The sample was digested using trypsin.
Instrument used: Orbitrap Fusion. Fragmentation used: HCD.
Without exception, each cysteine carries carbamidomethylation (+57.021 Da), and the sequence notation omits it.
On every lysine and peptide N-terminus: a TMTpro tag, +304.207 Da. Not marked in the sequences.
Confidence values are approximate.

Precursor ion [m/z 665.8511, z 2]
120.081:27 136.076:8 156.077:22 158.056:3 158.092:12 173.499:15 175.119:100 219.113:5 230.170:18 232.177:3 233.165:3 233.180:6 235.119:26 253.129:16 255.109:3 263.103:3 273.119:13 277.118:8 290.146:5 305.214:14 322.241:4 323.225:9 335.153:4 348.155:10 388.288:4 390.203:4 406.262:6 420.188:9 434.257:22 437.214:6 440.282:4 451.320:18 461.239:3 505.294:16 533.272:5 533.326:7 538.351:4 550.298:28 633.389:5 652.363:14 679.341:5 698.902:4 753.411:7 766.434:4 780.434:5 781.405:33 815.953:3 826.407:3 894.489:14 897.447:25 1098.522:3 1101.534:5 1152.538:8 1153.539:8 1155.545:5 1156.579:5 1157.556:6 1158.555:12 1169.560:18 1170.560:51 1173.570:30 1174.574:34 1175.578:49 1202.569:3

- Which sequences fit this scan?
  EAFELFDR [99%]

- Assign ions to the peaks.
  175.119 → y1+
290.146 → y2+
437.214 → y3+
550.298 → y4+
679.341 → y5+
826.407 → y6+
897.447 → y7+
434.257 → b1+
505.294 → b2+
652.363 → b3+
781.405 → b4+
894.489 → b5+
1156.579 → b7+
158.092 → y1-NH3+
273.119 → y2-NH3+
420.188 → y3-NH3+
533.272 → y4-NH3+
406.262 → a1+
753.411 → a4+
219.113 → AF internal
263.103 → FD internal
277.118 → FE internal
348.155 → AFE internal
390.203 → FEL internal
461.239 → AFEL internal
120.081 → imm F
305.214 → cleaved tag

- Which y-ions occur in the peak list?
  y1, y2, y3, y4, y5, y6 and y7.

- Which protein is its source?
  Myosin light chain 6B like 1 (Myl6bl1, M0RDP3), residues 108 to 115.

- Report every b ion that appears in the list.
  b1, b2, b3, b4, b5 and b7.